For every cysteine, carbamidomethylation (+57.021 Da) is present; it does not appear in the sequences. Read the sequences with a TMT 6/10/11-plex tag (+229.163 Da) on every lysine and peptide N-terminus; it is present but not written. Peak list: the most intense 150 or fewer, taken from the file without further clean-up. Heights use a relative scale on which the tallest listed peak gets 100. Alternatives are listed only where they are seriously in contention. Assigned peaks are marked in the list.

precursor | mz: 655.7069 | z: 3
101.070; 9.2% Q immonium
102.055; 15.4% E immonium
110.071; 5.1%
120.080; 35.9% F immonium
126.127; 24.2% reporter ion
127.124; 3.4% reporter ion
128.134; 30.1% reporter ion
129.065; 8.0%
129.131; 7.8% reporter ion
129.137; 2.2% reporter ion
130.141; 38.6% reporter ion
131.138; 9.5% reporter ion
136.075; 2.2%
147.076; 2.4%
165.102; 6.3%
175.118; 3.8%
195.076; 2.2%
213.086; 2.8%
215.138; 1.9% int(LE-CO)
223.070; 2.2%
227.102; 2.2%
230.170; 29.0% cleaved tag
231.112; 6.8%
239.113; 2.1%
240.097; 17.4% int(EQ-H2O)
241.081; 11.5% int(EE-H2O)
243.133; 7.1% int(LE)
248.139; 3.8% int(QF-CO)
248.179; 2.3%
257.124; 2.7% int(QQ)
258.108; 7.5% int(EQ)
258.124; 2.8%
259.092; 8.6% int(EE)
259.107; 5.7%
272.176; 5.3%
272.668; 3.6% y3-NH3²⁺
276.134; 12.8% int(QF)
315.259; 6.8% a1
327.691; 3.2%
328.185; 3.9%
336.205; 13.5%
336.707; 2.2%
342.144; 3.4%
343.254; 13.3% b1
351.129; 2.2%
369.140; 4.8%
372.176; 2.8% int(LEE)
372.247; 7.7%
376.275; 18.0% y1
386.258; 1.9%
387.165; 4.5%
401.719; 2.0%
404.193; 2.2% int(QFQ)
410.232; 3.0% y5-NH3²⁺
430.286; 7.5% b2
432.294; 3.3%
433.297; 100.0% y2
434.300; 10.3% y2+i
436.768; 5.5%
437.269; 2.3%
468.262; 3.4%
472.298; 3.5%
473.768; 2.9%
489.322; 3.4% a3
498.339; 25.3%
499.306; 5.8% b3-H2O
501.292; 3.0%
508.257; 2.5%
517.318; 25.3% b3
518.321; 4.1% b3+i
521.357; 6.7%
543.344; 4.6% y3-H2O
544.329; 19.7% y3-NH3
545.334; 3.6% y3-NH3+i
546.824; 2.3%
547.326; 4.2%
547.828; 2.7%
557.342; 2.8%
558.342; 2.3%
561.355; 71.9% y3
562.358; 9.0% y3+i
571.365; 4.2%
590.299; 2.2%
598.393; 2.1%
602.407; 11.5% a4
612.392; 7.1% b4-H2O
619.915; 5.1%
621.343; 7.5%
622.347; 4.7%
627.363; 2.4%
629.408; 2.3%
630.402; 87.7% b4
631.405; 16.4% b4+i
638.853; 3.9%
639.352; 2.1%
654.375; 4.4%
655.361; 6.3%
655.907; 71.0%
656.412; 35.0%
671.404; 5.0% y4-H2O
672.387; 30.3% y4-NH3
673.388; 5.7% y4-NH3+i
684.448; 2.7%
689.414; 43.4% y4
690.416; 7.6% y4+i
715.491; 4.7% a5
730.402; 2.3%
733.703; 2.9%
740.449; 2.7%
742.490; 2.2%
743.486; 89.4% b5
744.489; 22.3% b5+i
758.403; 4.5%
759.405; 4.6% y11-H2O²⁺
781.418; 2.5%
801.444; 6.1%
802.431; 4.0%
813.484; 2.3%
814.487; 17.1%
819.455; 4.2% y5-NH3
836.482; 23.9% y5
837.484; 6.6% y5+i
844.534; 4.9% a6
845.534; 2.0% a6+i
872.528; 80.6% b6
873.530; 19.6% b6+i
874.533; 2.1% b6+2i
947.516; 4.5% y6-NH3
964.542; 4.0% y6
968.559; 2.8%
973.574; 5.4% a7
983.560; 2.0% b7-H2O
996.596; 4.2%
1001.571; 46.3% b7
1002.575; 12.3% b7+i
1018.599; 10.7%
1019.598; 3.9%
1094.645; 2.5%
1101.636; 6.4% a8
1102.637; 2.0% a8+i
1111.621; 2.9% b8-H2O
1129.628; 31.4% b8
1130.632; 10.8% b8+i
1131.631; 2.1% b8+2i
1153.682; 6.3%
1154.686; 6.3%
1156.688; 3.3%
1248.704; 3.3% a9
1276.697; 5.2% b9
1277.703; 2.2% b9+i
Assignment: ISSLLEEQFQQGK 0.99
Modified residues: only the fixed ones
Molecular formula: C82[13C]8H147N19[15N]2O27
Error: +0.2 ppm
Share of listed intensity explained: 74%
Bonds covered: 12 of 12
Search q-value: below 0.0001
Precursor neutral mass: 1964.099 Da
Residues whose order the peaks leave open: none

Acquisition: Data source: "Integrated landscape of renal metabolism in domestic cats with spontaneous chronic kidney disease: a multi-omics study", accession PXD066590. This sample is of Felis catus origin. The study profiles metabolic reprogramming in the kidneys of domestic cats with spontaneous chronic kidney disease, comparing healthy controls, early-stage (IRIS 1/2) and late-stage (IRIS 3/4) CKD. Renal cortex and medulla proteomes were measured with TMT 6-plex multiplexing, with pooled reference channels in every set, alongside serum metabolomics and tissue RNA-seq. The protein sample was treated with trypsin for digestion. The mass spectrometer used for acquisition was Orbitrap Fusion Lumos.